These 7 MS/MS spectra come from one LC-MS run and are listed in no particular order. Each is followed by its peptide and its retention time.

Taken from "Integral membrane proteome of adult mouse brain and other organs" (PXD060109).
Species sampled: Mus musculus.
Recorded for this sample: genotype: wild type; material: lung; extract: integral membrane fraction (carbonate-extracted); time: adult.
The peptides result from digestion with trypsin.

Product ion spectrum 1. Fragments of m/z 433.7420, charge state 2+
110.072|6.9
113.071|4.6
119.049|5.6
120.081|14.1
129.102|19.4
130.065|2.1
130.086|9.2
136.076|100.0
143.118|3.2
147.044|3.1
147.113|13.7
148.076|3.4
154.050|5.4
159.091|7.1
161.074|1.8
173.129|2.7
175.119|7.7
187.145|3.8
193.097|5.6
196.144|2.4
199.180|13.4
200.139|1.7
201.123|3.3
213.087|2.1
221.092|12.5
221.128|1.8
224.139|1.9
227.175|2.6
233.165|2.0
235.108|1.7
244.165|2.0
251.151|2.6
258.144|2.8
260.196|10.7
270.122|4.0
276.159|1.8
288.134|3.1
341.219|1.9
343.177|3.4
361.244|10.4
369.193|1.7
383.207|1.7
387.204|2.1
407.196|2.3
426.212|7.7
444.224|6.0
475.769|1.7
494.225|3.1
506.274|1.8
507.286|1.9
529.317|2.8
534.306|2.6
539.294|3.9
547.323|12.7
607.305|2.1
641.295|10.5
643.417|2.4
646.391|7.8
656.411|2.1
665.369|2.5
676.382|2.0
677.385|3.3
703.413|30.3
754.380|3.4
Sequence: YGVWTIK [99%]
What each peak is: Y immonium at 136.076, y6 at 703.413, y1-H2O at 129.102, y1 at 147.113, y4 at 547.323, b2 at 221.092, y2 at 260.196, y3 at 361.244, y1-NH3 at 130.086, y5 at 646.391, W immonium at 159.091, int. GVWT at 444.224, a2 at 193.097, int. WT-H2O at 270.122, int. GVW at 343.177, int. WT at 288.134, y4-H2O at 529.317, int. VWT at 387.204, int. VWT-H2O at 369.193
Elution time: 82.9 minutes

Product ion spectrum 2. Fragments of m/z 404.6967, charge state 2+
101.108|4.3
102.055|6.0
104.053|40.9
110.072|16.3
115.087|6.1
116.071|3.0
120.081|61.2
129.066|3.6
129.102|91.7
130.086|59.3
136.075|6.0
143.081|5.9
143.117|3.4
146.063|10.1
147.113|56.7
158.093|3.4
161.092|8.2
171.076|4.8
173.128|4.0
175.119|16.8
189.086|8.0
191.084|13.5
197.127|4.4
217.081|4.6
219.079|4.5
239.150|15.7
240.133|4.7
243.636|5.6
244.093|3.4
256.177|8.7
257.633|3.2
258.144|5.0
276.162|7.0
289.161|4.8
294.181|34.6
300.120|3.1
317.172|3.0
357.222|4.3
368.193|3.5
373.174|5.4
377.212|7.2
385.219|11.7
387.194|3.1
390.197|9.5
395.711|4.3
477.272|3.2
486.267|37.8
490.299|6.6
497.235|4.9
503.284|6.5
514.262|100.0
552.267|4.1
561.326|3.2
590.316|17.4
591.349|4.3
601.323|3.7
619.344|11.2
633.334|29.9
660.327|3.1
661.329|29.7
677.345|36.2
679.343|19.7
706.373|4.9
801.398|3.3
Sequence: MSSLNEK [98%]
What each peak is: y1-H2O at 129.102, y1-NH3 at 130.086, y1 at 147.113, M immonium at 104.053, y6 at 677.345, y5 at 590.316, a2 at 191.084, y3 at 390.197, y4 at 503.284, E immonium at 102.055, y3-NH3 at 373.174, y2-H2O at 258.144, b2 at 219.079, K immonium at 101.108
Elution time: 23.6 minutes

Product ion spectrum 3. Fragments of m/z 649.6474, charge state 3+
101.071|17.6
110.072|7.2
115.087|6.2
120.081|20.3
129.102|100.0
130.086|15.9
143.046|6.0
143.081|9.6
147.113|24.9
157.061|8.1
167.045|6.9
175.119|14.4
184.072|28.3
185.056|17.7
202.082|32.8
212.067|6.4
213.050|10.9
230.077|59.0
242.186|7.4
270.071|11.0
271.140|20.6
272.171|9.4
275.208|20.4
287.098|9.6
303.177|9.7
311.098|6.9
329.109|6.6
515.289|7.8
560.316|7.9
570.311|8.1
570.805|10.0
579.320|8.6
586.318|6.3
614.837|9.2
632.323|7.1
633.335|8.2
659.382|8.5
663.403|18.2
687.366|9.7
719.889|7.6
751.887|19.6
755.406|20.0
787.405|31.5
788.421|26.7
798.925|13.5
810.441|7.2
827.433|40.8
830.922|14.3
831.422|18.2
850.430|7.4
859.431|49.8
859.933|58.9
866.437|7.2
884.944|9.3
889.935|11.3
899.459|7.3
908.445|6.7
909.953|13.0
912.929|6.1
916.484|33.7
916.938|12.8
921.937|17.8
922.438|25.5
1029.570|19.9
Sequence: NDGSAERPYFM(+15.99)SSTLKK [99%]
What each peak is: y1-H2O at 129.102, b2 at 230.077, y15^2 M+1 at 859.933, y15^2 at 859.431, y15-CH4SO^2 at 827.433, a2 at 202.082, y13^2 at 787.405, y1 at 147.113, y2 at 275.208, F immonium at 120.081, y13-CH4SO^2 at 755.406, y12^2 at 751.887, y14^2 M+1 at 831.422, y6 at 663.403, y1-NH3 at 130.086, y14^2 at 830.922, y14-CH4SO^2 at 798.925, y16^2 at 916.938, b3-NH3 at 270.071, b2-NH3 at 213.050, y11^2 at 687.366, b3 at 287.098, y16-CH4SO^2 at 884.944, y12-CH4SO^2 at 719.889, y15-H2O^2 at 850.430, y7 at 810.441, b2-H2O at 212.067
Elution time: 52.5 minutes

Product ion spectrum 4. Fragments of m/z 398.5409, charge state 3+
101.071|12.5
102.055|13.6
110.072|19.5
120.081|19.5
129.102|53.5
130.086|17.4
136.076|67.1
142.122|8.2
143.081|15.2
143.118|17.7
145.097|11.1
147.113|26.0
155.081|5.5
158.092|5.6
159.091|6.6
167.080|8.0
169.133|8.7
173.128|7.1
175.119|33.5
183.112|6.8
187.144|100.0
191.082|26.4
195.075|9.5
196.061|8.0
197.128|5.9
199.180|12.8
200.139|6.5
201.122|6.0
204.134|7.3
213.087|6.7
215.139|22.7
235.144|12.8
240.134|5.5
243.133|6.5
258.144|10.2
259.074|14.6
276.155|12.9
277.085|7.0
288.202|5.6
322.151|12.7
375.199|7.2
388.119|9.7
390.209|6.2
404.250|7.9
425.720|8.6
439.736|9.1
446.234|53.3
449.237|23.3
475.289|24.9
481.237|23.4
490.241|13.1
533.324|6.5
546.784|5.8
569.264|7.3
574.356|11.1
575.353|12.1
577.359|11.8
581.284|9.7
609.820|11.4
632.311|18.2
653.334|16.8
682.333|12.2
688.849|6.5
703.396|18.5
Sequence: TLEM(+15.99)EVAKEK [99%]
What each peak is: a2 at 187.144, y1-H2O at 129.102, y1 at 147.113, y4 at 475.289, y8-H2O^2 at 481.237, b2 at 215.139, y6 at 703.396, y1-NH3 at 130.086, E immonium at 102.055, y8^2 at 490.241, y2 at 276.155, y5 at 574.356, y2-H2O at 258.144, y7^2 at 425.720, y3 at 404.250, b2-H2O at 197.128, y9^2 at 546.784
Elution time: 42.9 minutes

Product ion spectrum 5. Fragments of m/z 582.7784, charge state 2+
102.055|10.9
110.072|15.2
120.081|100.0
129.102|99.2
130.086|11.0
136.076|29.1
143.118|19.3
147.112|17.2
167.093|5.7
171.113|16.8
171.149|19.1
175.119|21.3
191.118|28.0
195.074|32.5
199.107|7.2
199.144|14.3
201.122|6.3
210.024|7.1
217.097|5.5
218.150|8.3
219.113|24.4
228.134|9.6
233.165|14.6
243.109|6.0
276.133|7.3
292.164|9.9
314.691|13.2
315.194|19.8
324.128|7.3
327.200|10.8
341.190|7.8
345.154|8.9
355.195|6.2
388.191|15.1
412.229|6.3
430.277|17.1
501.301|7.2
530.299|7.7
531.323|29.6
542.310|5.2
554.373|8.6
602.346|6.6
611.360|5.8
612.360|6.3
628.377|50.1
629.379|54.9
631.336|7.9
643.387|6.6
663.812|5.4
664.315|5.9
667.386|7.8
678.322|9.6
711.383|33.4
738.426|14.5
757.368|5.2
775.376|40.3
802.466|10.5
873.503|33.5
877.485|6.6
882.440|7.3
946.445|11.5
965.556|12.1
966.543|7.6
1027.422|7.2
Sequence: FAGNPPM(+15.99)TWK [99%]
What each peak is: F immonium at 120.081, y1-H2O at 129.102, y6 at 775.376, y6-CH4SO at 711.383, a2 at 191.118, b2 at 219.113, y1 at 147.112, y6^2 at 388.191, y8 at 946.445, y1-NH3 at 130.086, y5 at 678.322, b3 at 276.133, y8-CH4SO at 882.440, int. AGN at 243.109, y6-H2O at 757.368
Elution time: 60.5 minutes

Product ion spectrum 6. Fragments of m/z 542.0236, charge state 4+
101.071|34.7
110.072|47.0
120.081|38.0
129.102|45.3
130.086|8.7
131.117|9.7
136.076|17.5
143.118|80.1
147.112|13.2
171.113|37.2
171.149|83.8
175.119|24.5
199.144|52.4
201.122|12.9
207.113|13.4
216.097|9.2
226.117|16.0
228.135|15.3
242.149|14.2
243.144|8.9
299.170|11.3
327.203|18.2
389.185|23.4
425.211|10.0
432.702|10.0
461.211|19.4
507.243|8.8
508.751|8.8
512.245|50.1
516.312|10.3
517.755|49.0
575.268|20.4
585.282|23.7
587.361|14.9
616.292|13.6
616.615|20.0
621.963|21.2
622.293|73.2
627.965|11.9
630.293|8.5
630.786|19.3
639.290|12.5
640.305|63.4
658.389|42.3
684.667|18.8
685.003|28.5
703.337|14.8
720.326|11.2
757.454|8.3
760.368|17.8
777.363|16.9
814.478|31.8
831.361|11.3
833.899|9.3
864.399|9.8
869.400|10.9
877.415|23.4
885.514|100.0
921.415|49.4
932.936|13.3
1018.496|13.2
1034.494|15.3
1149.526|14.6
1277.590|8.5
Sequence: LGIQSFNKQDIGSHQSYSR [99%]
What each peak is: a2 at 143.118, y5-H2O at 622.293, y5 at 640.305, y4 at 512.245, y8 at 921.415, y9^2 at 517.755, H immonium at 110.072, F immonium at 120.081, b2 at 171.113, Q immonium at 101.071, y18^3 M+1 at 685.003, y1 at 175.119, y15^3 at 585.282, y15^2 at 877.415, y6^2 at 389.185, y10^2 at 575.268, y8^2 at 461.211, y11-NH3^2 at 630.786, y18^3 at 684.667, y13^2 at 760.368, Y immonium at 136.076, y6 at 777.363, y9 at 1034.494, y12^2 at 703.337, y10 at 1149.526, int. IQ at 242.149, y16-NH3^2 at 932.936, y11^2 at 639.290, y16^3 at 627.965, int. GIQ at 299.170, y7^2 at 432.702, y3 at 425.211, y7 at 864.399, y14^2 at 833.899, int. QS at 216.097, int. NK at 243.144, y9-H2O^2 at 508.751, y13^3 at 507.243, y11 at 1277.590, y11-H2O^2 at 630.293
Elution time: 69.7 minutes

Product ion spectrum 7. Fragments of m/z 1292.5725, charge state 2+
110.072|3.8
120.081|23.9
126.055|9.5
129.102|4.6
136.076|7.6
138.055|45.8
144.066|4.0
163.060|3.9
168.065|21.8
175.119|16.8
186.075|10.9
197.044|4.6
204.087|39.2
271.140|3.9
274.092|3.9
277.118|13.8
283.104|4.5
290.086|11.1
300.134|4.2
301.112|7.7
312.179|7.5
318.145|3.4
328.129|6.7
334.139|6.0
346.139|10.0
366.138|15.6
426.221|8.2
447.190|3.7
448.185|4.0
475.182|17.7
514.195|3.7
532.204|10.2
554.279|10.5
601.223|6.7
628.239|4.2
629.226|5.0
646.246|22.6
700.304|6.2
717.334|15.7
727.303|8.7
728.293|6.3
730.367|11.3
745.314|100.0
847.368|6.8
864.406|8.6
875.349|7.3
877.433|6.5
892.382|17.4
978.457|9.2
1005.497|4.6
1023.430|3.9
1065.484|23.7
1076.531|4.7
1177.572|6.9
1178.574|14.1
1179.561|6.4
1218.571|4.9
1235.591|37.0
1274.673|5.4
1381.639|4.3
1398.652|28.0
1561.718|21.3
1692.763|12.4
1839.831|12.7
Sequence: (-17.03)-QSFEGNVFMYYGLSNFYQNHR [99%]
What each peak is: b7 at 745.314, y10 at 1235.591, y11 at 1398.652, F immonium at 120.081, y8 at 1065.484, b6 at 646.246, y12 at 1561.718, b4 at 475.182, b8 at 892.382, y1 at 175.119, y5 at 717.334, y9 at 1178.574, int. FE at 277.118, y14 at 1839.831, y13 at 1692.763, y4 at 554.279, b5 at 532.204, b3 at 346.139, y7 at 978.457, b7-H2O at 727.303, y6 at 864.406, y3 at 426.221, int. EGN at 301.112, Y immonium at 136.076, y2 at 312.179, b8-NH3 at 875.349, b3-H2O at 328.129, b7-NH3 at 728.293, int. FEG at 334.139, b6-NH3 at 629.226, y10-NH3 at 1218.571, int. EGN-H2O at 283.104, y11-NH3 at 1381.639, b6-H2O at 628.239, int. FEGN at 448.185, int. GNV at 271.140, b9 at 1023.430, H immonium at 110.072, b5-H2O at 514.195, a4 at 447.190, a3 at 318.145
Elution time: 137.8 minutes